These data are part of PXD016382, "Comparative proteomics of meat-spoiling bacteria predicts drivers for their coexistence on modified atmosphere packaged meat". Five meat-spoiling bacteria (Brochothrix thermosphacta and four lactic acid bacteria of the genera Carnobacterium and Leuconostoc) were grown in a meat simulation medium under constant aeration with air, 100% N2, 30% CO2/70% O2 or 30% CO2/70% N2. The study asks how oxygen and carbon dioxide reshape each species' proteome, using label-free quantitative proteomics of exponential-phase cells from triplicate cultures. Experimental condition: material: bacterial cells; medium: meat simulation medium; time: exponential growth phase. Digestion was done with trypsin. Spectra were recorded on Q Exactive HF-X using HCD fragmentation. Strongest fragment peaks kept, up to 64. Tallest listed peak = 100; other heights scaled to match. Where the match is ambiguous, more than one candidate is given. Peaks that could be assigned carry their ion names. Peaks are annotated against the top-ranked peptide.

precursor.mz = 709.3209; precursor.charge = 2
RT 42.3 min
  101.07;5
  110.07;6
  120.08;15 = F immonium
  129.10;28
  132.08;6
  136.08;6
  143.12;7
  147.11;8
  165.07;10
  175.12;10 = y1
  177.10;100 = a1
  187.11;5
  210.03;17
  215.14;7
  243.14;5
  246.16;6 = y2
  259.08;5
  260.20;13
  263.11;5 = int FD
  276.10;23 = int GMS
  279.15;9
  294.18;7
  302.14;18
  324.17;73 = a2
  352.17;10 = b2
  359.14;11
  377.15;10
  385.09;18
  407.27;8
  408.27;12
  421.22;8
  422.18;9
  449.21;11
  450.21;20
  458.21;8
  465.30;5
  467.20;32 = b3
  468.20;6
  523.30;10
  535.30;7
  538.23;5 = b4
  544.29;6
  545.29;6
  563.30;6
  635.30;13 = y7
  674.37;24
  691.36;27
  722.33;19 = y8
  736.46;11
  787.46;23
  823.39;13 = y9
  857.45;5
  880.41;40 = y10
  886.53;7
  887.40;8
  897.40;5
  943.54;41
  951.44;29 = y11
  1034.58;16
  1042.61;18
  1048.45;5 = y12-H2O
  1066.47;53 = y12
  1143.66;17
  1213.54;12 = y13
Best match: [Carbamidomethyl]-FFDAGTSGGMSGAR 80%
Precursor neutral mass: 1416.627 Da